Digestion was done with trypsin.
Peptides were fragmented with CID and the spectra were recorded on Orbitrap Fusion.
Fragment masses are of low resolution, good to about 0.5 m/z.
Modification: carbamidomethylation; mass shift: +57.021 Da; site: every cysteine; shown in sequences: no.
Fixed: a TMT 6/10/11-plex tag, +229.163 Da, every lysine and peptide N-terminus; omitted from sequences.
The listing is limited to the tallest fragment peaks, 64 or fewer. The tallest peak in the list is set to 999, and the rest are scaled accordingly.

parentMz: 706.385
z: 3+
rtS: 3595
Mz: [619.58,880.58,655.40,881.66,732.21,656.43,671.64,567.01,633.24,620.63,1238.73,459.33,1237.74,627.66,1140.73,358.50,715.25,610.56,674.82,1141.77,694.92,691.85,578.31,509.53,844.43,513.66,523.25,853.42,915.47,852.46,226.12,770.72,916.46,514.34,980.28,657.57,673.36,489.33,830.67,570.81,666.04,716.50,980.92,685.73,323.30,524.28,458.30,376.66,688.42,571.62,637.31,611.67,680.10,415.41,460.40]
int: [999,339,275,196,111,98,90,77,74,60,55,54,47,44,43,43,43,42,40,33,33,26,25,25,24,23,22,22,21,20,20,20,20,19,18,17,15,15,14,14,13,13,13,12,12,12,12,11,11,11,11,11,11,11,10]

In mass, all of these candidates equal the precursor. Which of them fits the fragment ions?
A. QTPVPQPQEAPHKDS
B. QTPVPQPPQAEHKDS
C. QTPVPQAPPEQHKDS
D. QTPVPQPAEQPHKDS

B.

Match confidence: firm, 99%
Explained peaks:
y3 578.31
y4 715.25
y5 844.43
y6 915.47
y8 1140.73
y9 1237.74
y9++ 619.58
y11++ 732.21
b2 459.33
b4 655.40
b14+++ 671.64
y9-H2O++ 610.56
b6 or y14++ 880.58
b2 isotope 460.40
b4 isotope 656.43
y8 isotope 1141.77